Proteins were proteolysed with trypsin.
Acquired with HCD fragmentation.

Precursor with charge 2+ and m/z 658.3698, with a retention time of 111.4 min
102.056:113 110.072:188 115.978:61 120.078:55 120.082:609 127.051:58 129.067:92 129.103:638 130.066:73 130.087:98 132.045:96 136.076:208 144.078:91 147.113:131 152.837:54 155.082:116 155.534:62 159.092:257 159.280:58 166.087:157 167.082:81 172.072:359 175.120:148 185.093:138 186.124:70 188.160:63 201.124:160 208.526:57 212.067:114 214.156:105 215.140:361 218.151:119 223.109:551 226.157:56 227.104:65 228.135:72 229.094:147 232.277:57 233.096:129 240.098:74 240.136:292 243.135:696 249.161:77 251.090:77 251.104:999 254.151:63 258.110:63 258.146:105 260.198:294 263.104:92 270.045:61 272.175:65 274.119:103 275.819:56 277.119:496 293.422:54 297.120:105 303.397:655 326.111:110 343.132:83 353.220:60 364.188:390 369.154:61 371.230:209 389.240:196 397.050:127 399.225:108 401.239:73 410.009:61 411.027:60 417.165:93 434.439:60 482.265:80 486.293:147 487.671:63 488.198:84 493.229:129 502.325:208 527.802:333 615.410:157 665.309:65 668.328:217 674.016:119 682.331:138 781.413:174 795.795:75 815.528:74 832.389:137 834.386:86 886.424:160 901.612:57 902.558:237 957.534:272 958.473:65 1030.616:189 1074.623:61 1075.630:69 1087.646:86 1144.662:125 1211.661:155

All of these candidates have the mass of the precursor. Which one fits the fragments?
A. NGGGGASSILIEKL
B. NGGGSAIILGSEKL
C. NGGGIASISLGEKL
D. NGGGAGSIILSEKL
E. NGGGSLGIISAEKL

A, namely NGGGGASSILIEKL. Matched b and y ion counts: 11 for A, 7 for B, 7 for C, 9 for D and 7 for E.

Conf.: 99%
Peaks accounted for: [(172.07, "b2"), (260.20, "y2"), (902.56, "y8"), (371.23, "y3-H2O"), (502.33, "y4"), (389.24, "y3"), (1030.62, "y10"), (615.41, "y5"), (229.09, "b3"), (1144.66, "y12"), (212.07, "b3-NH3"), (102.06, "immonium E"), (326.11, "b5-NH3"), (144.08, "a2"), (1087.65, "y11"), (815.53, "y7")]